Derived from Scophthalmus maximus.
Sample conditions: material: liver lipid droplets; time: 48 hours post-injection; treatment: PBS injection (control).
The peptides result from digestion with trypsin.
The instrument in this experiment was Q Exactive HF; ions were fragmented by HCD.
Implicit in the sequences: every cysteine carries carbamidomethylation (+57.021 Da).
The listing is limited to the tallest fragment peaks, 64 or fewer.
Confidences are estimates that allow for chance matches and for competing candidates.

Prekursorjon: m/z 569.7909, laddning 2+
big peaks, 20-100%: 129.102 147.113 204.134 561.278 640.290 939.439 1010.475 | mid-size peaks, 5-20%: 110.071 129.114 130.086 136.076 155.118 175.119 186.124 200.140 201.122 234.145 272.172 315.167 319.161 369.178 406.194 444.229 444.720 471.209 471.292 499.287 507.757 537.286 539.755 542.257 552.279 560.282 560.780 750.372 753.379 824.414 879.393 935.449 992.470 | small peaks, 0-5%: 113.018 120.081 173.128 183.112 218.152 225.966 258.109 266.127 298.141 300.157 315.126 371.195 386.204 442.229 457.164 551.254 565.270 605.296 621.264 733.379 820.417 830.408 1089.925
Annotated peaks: 147.113 (y1) | 204.134 (y2) | 319.161 (y3) | 406.194 (y4) | 640.290 (y6) | 753.379 (y7) | 824.414 (y8) | 939.439 (y9) | 1010.475 (y10) | 200.140 (b2) | 315.167 (b3) | 386.204 (b4) | 499.287 (b5) | 733.379 (b7) | 820.417 (b8) | 935.449 (b9) | 992.470 (b10) | 129.102 (y1-H2O) | 130.086 (y1-NH3) | 186.124 (y2-H2O) | 551.254 (y5-H2O) | 183.112 (b2-NH3) | 298.141 (b3-NH3) | 369.178 (b4-NH3) | 471.292 (a5) | 560.780 (precursor-H2O++) | 561.278 (precursor-NH3++) | 258.109 (ADA internal) | 300.157 (DAL internal) | 371.195 (ADAL internal) | 136.076 (Imm-Y)
Suggested sequence: KADALAYSDGK 0.99
Mods: none; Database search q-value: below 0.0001; Order not fixed by the main ion series: A6-Y7